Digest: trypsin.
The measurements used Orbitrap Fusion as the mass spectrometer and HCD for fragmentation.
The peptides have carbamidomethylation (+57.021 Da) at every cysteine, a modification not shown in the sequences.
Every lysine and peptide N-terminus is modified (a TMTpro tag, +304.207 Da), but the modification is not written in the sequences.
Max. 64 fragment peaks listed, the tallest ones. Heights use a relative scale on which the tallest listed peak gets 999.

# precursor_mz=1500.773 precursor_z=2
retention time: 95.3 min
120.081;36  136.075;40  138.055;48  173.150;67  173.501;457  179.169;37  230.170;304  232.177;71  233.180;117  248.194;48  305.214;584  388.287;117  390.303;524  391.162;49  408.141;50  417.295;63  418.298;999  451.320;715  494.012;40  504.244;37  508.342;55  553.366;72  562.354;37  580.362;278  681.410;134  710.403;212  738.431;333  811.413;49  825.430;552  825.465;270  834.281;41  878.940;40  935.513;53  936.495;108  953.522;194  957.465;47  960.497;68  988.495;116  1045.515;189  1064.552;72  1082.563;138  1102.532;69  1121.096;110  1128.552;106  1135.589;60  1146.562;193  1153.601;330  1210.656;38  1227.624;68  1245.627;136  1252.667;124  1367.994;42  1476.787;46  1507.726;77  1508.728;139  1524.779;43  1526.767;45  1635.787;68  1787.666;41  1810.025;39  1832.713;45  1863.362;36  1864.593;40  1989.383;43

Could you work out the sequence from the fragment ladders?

A neutral mass of 2999.531 Da follows from the precursor at m/z 1500.773 with charge 2+.

Here is the y series, read from the C-terminus and starting from water plus a proton (19.018):
y1 451.320: +432.302 = K(+304.21)
y2 580.362: +129.042 = E
y3 681.410: +101.048 = T
y4 738.431: +57.021 = G
y5 825.465: +87.034 = S
y6 953.522: +128.057 = Q
y7 1082.563: +129.041 = E
y8 1153.601: +71.038 = A
y9 1252.667: +99.066 = V
Delta mass, final y ion to intact peptide (MH+): 1747.87 = residues left unassigned

b-ion ladder, read starting at the N-terminus, from a single proton (1.007):
b1 418.298: +417.291 = L/I with the terminal +304.21
b3 710.403: +292.105 = a mass that would fit E + Y
b4 825.430: +115.027 = D
b5 988.495: +163.065 = Y
b6 1045.515: +57.020 = G
b7 1146.562: +101.047 = T
b8 1245.627: +99.065 = V
b10 1507.726: +262.099 = a mass that would fit D + F, or M + M
b11 1635.787: +128.061 = Q

Joining the ladders at b 1635.787 and y 1252.667: 113.09 = L/I

These steps get as far as L<gap 292.105>DYGTV<gap 262.099>QLVAEQSGTEK, leaving the gaps open. Any L could be I.

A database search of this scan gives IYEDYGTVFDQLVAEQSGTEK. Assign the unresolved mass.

Gap 292.105 -> YE (292.106)
Gap 262.099 -> FD (262.095)
Its calculated mass is 2999.526 Da, and the precursor gives 2999.531.

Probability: 99%
Peaks accounted for: 120.081 -> immonium F | 136.075 -> immonium Y | 305.214 -> whole tag | 390.303 -> a1 | 391.162 -> internal FDQ | 408.141 -> internal YED | 418.298 -> b1 | 451.320 -> y1 | 504.244 -> internal FDQL | 553.366 -> a2 | 562.354 -> y2-H2O | 580.362 -> y2 | 681.410 -> y3 | 710.403 -> b3 | 738.431 -> y4 | 825.430 -> b4 | 825.465 -> y5 | 935.513 -> y6-H2O | 936.495 -> y6-NH3 | 953.522 -> y6 | 960.497 -> a5 | 988.495 -> b5 | 1045.515 -> b6 | 1064.552 -> y7-H2O | 1082.563 -> y7 | 1128.552 -> b7-H2O | 1135.589 -> y8-H2O | 1146.562 -> b7 | 1153.601 -> y8 | 1227.624 -> b8-H2O | 1245.627 -> b8 | 1252.667 -> y9 | 1476.787 -> y11-NH3 | 1507.726 -> b10 | 1508.728 -> b10 iso1 | 1635.787 -> b11